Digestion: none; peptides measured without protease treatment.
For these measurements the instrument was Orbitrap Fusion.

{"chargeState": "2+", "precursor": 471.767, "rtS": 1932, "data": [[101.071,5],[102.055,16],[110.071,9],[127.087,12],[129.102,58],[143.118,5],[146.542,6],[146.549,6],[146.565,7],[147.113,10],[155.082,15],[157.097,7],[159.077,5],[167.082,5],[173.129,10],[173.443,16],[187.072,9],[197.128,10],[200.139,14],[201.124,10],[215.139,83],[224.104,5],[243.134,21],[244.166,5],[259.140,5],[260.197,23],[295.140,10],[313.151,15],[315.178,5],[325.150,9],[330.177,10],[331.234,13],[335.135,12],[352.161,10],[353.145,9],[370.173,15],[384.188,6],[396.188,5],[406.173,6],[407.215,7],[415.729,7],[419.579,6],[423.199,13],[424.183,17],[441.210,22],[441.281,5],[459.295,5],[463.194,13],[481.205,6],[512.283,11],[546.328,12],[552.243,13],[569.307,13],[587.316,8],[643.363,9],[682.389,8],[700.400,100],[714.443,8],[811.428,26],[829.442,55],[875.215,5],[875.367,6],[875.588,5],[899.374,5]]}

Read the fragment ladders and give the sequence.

Precursor m/z 471.767 at 2+ works out to 941.519 Da neutral mass.

Reading from the C-terminal end, the y series starts at water plus a proton (19.018):
y2 260.197: +241.179 = perhaps K + L/I (order unknown)
y3 331.234: +71.037 = A
y4 459.295: +128.061 = Q
y5 546.328: +87.033 = S
y7 700.400: +154.072 = perhaps G + P (order unknown)
y8 829.442: +129.042 = E
MH+ - last y ion: 113.08 = L/I

The b ladder begins at 1.007 (a proton) and is read from the N-terminus:
b2 243.134: +242.127 = perhaps E + L/I, or K + N (order unknown)
b? 811.428: +568.294 = an open gap
From the final b ion to the whole peptide (MH+ minus water): 113.09 = L/I

Between the cleavages of b 811.428 and y 260.197, by the precursor mass: 128.09 = K

Result: LE(154.072 Da)SQAKL, incomplete where a mass is shown. L is written for L/I.

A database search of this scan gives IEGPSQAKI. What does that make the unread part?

GP weighs 154.074, for the gap of 154.072.
Whole peptide: calculated 941.518 Da, measured 941.519.

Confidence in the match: secure, 99%
Matched peaks: 101.071 [imm. Q], 102.055 [imm. E], 215.139 [a2], 243.134 [b2], 260.197 [y2], 295.140 [internal PSQ-H2O], 313.151 [internal PSQ], 331.234 [y3], 370.173 [internal GPSQ], 384.188 [internal PSQA], 441.281 [y4-H2O], 459.295 [y4], 512.283 [internal PSQAK], 546.328 [y5], 682.389 [y7-H2O], 700.400 [y7], 811.428 [b8], 829.442 [y8]